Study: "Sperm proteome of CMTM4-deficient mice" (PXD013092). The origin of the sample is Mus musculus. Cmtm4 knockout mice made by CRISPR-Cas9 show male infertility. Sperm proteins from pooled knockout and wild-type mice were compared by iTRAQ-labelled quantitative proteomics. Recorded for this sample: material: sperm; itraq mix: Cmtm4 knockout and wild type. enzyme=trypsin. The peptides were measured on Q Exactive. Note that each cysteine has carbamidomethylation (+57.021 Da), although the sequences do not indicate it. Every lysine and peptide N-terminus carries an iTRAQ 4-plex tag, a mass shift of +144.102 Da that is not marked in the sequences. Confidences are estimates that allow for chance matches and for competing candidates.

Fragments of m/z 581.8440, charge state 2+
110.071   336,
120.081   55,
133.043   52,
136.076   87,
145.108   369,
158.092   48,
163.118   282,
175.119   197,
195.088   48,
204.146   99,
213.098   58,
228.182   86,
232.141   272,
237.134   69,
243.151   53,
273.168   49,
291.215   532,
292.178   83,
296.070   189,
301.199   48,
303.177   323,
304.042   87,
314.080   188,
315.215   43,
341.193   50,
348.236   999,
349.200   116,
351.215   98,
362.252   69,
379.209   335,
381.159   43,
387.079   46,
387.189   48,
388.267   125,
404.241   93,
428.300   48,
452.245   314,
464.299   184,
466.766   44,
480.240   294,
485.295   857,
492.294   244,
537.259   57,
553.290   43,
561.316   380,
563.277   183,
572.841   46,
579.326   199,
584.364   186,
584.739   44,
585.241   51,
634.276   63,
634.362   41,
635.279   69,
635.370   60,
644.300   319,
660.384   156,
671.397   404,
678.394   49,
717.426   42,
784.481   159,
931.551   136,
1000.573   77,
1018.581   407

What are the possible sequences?
SFLSVHGK
Confidence: almost certain

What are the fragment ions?
348.236: y2, 485.295: y3, 291.215: y1, 671.397: y5, 561.316: b4-H2O, 145.108: whole tag, 110.071: H immonium, 379.209: b2, 232.141: b1, 492.294: b3, 579.326: b4, 584.364: y4, 464.299: a3, 784.481: y6, 660.384: b5-H2O, 931.551: y7, 204.146: a1, 351.215: a2, 237.134: VH internal, 120.081: F immonium, 678.394: b5, 195.088: HG internal, 572.841: precursor-H2O++